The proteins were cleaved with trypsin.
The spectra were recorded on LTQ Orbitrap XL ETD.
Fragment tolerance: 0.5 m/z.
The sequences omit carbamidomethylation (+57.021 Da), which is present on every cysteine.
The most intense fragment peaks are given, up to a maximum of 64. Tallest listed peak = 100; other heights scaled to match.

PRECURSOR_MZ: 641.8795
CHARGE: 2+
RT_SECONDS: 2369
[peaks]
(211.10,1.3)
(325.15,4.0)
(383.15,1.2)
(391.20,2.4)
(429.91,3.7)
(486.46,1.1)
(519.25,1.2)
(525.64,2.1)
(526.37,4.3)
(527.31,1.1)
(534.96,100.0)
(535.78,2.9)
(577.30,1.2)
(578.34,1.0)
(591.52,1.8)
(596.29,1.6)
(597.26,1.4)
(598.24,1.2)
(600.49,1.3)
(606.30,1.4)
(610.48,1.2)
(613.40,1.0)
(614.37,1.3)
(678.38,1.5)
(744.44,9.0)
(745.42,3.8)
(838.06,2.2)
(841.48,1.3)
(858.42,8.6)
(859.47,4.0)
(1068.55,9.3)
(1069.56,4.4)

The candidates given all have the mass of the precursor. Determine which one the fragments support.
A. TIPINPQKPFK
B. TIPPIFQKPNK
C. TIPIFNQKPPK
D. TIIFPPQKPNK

Choice A, TIPINPQKPFK. Matched b and y ions: 9 for A, 5 for B, 7 for C and 5 for D.

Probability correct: 0.99
Ion assignments:
* 534.96 = y9^2+
* 1068.55 = y9
* 744.44 = y6
* 858.42 = y7
* 1069.56 = y9 M+1
* 859.47 = y7 M+1
* 745.42 = y6 M+1
* 429.91 = y7^2+
* 391.20 = y3